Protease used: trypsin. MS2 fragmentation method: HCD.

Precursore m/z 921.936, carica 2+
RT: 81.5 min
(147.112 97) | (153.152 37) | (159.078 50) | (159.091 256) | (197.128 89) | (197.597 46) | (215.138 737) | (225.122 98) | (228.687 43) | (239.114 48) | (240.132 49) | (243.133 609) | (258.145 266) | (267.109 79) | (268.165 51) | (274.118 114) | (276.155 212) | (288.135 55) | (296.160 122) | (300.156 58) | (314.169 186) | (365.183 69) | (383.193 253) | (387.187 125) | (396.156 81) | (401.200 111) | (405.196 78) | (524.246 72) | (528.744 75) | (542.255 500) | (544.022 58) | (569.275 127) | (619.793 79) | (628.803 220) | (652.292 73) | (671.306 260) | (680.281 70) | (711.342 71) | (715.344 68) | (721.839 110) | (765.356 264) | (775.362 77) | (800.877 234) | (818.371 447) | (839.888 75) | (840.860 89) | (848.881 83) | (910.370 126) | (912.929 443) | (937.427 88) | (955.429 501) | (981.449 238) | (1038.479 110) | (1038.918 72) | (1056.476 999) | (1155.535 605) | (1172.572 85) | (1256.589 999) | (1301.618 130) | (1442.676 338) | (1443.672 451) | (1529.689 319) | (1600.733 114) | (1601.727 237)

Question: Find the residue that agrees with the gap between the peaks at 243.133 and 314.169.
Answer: Spacing 71.036 -> alanine (A), residue mass 71.037.

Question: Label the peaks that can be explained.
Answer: 147.112 (y1 +K), 276.155 (y2 +E), 405.196 (y3 +E), 542.255 (y4 +H), 671.306 (y5 +E), 818.371 (y6 +F), 955.429 (y7 +H), 1056.476 (y8 +T), 528.744 (y8(2+)), 1155.535 (y9 +V), 1256.589 (y10 +T), 628.803 (y10(2+)), 1442.676 (y11 +W), 721.839 (y11(2+)), 1529.689 (y12 +S), 765.356 (y12(2+)), 1600.733 (y13 +A), 800.877 (y13(2+)), 243.133 (b2 +EL), 314.169 (b3 +A), 401.200 (b4 +S), 1172.572 (b10), 1301.618 (b11 +E), 848.881 (b14(2+) +HEE), 258.145 (y2-H2O), 387.187 (y3-H2O), 524.246 (y4-H2O), 937.427 (y7-H2O), 1038.479 (y8-H2O), 619.793 (y10-H2O(2+)), 225.122 (b2-H2O), 296.160 (b3-H2O), 383.193 (b4-H2O), 569.275 (b5-H2O), 775.362 (b13-H2O(2+)), 839.888 (b14-H2O(2+)), 215.138 (a2), 912.929 (p-H2O(2+)), 159.078 (internal AS), 239.114 (internal TH), 267.109 (internal EH), 274.118 (internal SW), 288.135 (internal WT), 159.091 (imm(W)), 1443.672 (y11 M+1)

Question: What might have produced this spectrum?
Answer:
  ELASWTVTHFEHEEK - confident, 99%

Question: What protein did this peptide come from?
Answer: Hemerythrin-like domain-containing protein (AZI85_06850, A0A150WG58, Bdellovibrio bacteriovorus), residues 53 to 67.